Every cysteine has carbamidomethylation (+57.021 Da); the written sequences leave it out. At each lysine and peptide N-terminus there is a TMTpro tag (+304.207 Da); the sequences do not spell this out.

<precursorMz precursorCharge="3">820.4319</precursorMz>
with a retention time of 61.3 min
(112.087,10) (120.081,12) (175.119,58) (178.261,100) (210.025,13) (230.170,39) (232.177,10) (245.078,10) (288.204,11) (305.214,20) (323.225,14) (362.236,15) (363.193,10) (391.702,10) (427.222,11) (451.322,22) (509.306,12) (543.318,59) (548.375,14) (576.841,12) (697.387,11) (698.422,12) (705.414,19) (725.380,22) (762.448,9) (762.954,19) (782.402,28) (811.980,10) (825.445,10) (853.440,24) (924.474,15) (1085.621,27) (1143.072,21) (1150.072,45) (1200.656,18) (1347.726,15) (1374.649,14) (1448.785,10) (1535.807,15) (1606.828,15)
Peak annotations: 175.119 -> y1 +R; 1085.621 -> y6; 543.318 -> y6(2+); 1200.656 -> y7 +D; 1347.726 -> y8 +F; 1448.785 -> y9 +T; 1535.807 -> y10 +S; 1606.828 -> y11 +A; 362.236 -> b1 +G; 509.306 -> b2 +F; 725.380 -> b4 +SE; 782.402 -> b5 +G; 853.440 -> b6 +A; 924.474 -> b7 +A; 1374.649 -> b11; 697.387 -> a4; 825.445 -> a6; 112.087 -> Imm-R-NH3; 120.081 -> Imm-F; 305.214 -> tag ion
Rank 1: GFSEGAASTFDYSLKDR (confident)
PTMs: only the fixed ones
Chemical formula: C97[13C]14H169N23[15N]4O35
Calculated mass: 2458.2625 Da
Precursor mass error: +4.6 ppm
Explained intensity: 50%
Bond coverage: 11 of 16
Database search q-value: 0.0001
Protein: Intermembrane lipid transfer protein VPS13C (Vps13c, Q8BX70)

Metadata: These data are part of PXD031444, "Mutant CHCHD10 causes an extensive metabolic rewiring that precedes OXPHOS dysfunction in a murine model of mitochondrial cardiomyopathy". Sample: Mus musculus. Sample conditions: material: heart. The digesting enzyme was trypsin. For these measurements the instrument was Orbitrap Fusion Lumos and fragmentation was done by HCD.